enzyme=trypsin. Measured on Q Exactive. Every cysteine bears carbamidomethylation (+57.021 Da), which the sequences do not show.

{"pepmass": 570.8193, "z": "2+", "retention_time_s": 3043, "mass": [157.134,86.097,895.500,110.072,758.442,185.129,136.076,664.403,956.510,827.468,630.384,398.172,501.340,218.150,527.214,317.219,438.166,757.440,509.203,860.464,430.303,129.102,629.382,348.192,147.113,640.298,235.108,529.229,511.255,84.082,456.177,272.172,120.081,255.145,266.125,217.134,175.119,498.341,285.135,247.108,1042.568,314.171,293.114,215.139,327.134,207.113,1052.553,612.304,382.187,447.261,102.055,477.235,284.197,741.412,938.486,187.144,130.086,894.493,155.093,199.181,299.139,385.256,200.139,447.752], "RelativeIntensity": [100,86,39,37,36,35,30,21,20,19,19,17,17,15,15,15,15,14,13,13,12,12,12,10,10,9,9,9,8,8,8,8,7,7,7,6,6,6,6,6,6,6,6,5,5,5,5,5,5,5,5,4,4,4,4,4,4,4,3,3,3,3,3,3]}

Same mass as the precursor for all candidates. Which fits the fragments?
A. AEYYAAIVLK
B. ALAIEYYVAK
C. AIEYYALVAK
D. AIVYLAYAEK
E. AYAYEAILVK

C (AIEYYALVAK). Matched b and y ions: 2 for A, 5 for B, 12 for C, 5 for D and 2 for E.

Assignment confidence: 99%
Annotation: 84.082 immonium K-NH3; 86.097 immonium L/I; 102.055 immonium E; 129.102 y1-H2O; 130.086 y1-NH3; 136.076 immonium Y; 147.113 y1; 157.134 a2; 185.129 b2; 200.139 y2-H2O; 207.113 internal-YA-CO; 218.150 y2; 235.108 internal-YA; 284.197 internal-ALV; 293.114 internal-EY; 299.139 internal-YY-CO; 314.171 b3; 317.219 y3; 327.134 internal-YY; 348.192 internal-YAL; 398.172 internal-YYA; 430.303 y4; 438.166 internal-EYY-H2O; 447.261 internal-YALV; 456.177 internal-EYY; 477.235 b4; 501.340 y5; 511.255 internal-YYAL; 527.214 internal-EYYA; 612.304 a5; 640.298 b5; 664.403 y6; 827.468 y7; 956.510 y8